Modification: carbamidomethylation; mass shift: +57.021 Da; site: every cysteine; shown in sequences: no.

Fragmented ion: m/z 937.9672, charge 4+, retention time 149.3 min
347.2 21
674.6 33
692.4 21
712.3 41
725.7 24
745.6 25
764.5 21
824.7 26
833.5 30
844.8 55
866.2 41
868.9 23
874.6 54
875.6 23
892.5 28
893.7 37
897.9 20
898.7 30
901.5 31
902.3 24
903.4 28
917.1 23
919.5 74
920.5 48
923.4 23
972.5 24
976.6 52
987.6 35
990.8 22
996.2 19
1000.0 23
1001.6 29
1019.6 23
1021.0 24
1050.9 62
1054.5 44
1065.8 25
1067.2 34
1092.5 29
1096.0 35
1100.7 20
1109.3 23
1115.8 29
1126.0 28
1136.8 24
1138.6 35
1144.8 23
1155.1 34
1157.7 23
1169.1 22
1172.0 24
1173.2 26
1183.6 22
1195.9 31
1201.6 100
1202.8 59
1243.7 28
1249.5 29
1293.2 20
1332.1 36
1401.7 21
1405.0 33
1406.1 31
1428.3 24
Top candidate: FAQLLEEIKQQLNSTADAVQEQDQQLSNNFGLQ picked at isotope +1 (uncertain)
Precursor neutral mass: 3747.840 Da (M+1 peak)
Assigned peaks: b19^2 = 1050.9 | y8 = 892.5 | b10-17 = 1183.6 | y6 = 692.4 | b3 = 347.2

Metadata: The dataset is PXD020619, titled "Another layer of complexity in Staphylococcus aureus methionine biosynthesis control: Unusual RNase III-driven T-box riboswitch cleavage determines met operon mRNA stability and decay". The sample under study is from Staphylococcus aureus subsp. aureus str. Newman. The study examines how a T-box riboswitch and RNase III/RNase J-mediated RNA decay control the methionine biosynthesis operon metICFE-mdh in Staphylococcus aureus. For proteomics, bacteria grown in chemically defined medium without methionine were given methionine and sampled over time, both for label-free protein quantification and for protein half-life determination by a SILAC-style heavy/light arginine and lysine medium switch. Enzyme: trypsin. The technique used to fragment the peptides was CID. Fragment m/z values are accurate only to about 0.5.